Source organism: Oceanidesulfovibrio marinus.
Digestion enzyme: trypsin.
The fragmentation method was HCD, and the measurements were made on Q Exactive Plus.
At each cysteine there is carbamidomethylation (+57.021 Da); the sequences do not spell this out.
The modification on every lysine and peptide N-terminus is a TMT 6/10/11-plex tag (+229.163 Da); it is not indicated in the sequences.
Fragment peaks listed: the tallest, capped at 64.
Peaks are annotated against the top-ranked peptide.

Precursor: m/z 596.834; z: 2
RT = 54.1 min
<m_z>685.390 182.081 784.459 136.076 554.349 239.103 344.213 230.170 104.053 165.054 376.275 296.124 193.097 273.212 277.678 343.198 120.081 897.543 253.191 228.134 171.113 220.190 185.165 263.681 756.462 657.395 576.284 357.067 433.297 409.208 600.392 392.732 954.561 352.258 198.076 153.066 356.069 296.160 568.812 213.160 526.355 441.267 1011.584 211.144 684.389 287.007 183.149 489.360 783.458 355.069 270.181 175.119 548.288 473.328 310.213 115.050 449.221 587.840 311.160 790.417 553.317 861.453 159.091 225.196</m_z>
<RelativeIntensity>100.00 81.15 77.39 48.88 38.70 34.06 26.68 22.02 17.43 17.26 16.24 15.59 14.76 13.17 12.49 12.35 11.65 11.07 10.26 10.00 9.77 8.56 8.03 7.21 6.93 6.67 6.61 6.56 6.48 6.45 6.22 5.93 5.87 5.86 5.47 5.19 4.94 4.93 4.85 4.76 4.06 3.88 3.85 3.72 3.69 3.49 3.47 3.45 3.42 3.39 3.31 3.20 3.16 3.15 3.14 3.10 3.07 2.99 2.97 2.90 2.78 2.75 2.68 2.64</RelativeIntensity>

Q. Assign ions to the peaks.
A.
104.053,imm M
115.050,internal-GG
136.076,imm Y
171.113,internal-IG
182.081,y1
183.149,internal-PL-28
185.165,internal-VI-28
211.144,internal-PL
213.160,internal-VI
228.134,internal-IGG
230.170,whole tag
239.103,y2
270.181,internal-VIG
296.124,y3
344.213,b1
409.208,y4
441.267,b2
526.355,a3
554.349,b3
657.395,a4
685.390,b4
756.462,a5
784.459,b5
897.543,b6
954.561,b7
1011.584,b8

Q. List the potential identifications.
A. NPLMVIGGY (confident)

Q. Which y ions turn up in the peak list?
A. y1, y2, y3 and y4.

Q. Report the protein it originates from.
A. histidine kinase (DQK91_09885, A0A6P1ZHZ1), residues 192 to 200; number of other genes with the same peptide: 1.